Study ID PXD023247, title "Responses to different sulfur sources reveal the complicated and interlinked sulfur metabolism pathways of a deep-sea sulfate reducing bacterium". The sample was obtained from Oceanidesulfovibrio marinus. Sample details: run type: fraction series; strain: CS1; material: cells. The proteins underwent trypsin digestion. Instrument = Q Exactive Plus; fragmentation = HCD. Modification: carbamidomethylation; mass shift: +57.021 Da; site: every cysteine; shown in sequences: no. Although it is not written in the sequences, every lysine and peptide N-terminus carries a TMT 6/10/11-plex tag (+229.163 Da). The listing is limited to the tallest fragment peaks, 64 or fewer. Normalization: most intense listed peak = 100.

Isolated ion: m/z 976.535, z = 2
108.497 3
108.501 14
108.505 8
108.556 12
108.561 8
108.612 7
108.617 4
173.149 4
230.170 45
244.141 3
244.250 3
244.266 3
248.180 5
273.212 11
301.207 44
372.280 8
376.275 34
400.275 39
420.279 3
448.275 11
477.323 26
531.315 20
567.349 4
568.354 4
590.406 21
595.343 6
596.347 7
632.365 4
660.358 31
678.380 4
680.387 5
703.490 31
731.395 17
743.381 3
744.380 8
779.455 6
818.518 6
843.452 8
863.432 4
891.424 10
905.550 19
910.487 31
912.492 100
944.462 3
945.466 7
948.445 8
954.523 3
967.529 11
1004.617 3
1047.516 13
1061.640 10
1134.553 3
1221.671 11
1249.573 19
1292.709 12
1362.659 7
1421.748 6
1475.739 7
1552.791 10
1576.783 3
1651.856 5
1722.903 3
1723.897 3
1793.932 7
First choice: AVMEACGVSDILTK (very strong)
Mods: only the fixed ones
Monoisotopic mass: 1951.0524 Da
Intensity explained: 63%
Bond coverage: 13 of 13
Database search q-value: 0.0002
Taxon: Oceanidesulfovibrio marinus
Residues whose order the peaks leave open: none
Ion assignments:
cleaved tag 230.170
b1 301.207
b2 400.275
y1 376.275
y4 703.490
b4 660.358
y2 477.323
y3 590.406
b3 531.315
b10 1249.573
y6 905.550
b5 731.395
b8 1047.516
y10 1292.709
y9 1221.671
parent-H2O++ 967.529
a1 273.212
y8 1061.640
y12 1552.791
b6 891.424
a2 372.280
b7 948.445
b11 1362.659
b12 1475.739
y11 1421.748
y5 818.518
y13 1651.856
a6 863.432
a4 632.365
y7 1004.617
b13 1576.783
b9 1134.553